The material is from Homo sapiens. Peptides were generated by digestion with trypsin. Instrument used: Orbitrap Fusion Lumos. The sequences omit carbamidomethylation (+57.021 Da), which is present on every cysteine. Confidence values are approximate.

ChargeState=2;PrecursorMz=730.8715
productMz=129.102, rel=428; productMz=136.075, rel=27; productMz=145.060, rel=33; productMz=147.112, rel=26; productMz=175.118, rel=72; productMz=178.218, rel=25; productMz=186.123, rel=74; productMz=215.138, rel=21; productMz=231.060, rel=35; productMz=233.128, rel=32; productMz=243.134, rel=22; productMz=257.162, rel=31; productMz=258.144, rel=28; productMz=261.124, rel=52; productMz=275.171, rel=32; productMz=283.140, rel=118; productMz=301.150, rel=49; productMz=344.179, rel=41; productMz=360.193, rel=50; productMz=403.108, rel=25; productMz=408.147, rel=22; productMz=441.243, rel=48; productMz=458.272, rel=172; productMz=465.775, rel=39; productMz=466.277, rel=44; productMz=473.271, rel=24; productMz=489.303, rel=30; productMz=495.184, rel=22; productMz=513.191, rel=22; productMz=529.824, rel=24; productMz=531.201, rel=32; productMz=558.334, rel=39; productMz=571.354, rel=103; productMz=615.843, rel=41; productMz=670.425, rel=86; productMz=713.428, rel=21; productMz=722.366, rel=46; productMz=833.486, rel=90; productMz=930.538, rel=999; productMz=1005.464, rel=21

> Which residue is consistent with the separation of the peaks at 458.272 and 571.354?
A difference of 113.082 is observed; it matches leucine or isoleucine (L/I), residue mass 113.084.

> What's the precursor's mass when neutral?
The calculation (m/z − 1.00728) × 2 returns 1459.728 Da.

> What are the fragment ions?
175.118 [y1 +R], 458.272 [y4 +PSV], 571.354 [y5 +L], 670.425 [y6 +V], 833.486 [y7 +Y], 930.538 [y8 +P], 465.775 [y8++], 529.824 [y9++ +K], 558.334 [y10++ +G], 615.843 [y11++ +N[Deamidated]], 231.060 [b2 +DD], 403.108 [b4 +N[Deamidated]G], 531.201 [b5 +K], 257.162 [y2-NH3], 441.243 [y4-NH3], 513.191 [b5-H2O], 722.366 [prec-NH3++], 186.123 [int GK], 233.128 [int PY-CO], 261.124 [int PY], 301.150 [int N[Deamidated]GK], 360.193 [int PYV], 136.075 [imm(Y)], 466.277 [y8++ M+1]

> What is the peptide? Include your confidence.
DDN[Deamidated]GKPYVLPSVR - high, 99%

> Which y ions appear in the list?
y1, y4, y5, y6, y7, y8, y9, y10 and y11.

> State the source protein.
Aspartate aminotransferase, mitochondrial (GOT2, P00505), residues 69 to 81.

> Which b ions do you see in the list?
b2, b4 and b5.

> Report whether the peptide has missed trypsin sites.
No.